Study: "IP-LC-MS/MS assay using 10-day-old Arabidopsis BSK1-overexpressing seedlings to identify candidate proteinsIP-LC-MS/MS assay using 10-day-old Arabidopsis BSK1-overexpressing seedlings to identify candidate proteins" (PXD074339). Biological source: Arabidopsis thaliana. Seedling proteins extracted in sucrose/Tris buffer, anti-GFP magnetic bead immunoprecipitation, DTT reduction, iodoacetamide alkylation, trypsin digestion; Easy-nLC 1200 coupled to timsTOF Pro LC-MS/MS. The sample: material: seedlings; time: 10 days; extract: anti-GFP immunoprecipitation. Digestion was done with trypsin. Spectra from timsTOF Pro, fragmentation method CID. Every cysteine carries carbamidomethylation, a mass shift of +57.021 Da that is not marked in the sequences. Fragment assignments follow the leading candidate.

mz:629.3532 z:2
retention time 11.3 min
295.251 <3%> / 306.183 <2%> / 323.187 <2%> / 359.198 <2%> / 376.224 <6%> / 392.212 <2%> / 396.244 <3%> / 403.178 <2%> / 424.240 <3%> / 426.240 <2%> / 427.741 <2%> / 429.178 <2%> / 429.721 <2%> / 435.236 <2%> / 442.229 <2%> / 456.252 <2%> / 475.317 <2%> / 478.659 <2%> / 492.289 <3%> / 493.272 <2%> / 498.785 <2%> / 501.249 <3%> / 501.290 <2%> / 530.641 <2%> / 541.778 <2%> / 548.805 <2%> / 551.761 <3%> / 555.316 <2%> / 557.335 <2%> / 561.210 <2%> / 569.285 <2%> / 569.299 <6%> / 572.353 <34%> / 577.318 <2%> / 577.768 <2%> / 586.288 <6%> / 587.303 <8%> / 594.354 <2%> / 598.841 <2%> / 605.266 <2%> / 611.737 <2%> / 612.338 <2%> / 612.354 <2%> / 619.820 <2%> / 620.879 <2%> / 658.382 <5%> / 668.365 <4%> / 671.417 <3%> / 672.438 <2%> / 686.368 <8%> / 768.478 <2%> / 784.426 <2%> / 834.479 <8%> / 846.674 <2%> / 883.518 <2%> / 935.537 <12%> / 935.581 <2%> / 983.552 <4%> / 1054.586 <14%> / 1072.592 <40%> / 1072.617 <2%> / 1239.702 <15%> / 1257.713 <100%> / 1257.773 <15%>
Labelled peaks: y3 +TQK (376.224) | y5 +PV (572.353) | y6 +V (671.417) | y7 +Y (834.479) | y8 +T (935.537) | y9 +H (1072.592) | b3 +GKH (323.187) | b4 +T (424.240) | b5 +Y (587.303) | b6 +V (686.368) | b7^2+ +P (392.212) | b9 +VT (983.552) | y3-17 (359.198) | y5-17 (555.316) | y9-18 (1054.586) | b5-18 (569.285) | b6-18 (668.365) | precursor (1257.713) | int(PVTQ) (426.240) | int(HTYV) (501.249)
Candidates:
#1 GKHTYVPVTQK: 99%
Elemental formula: C57H92N16O16
Monoisotopic mass: 1256.6877 Da
Mass error: +3.3 ppm
Matched intensity: 67%
Residues the ladder does not order: G1-K2, Q10-K11